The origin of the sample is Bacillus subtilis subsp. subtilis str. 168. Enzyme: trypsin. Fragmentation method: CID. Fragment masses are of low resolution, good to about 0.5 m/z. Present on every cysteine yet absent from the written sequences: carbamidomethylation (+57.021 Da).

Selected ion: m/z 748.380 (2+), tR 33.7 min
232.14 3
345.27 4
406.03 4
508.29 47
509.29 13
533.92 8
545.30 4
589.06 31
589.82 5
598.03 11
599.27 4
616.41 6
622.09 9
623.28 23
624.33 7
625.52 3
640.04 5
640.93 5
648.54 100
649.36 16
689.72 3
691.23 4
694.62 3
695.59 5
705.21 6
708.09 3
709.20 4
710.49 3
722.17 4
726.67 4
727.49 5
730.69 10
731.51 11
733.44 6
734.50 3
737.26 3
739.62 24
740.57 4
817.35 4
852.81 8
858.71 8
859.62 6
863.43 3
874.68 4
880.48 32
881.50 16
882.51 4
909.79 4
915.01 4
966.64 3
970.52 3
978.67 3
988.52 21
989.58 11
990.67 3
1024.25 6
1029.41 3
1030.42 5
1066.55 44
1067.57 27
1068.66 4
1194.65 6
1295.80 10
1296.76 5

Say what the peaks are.
y2 +GR	232.14
y3 +L	345.27
y4 +Y	508.29
y5 +D	623.28
y7 +EK	880.48
y8 +W	1066.55
y8++	533.92
y9 +Q	1194.65
y9++	598.03
y10 +T	1295.80
y10++	648.54
b5	616.41
b8 +EKD	988.52
y6-H2O	733.44
y7-NH3	863.43
y9-H2O++	589.06
b6-H2O	727.49
b8-H2O	970.52
p-H2O++	739.62
y4 iso1	509.29
y5 iso1	624.33
y7 iso1	881.50
b8 iso1	989.58
y8 iso1	1067.57
y10 iso1	1296.76

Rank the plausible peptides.
SITQWEKDYLGR
Chance of being right: 99%
Other possibilities: -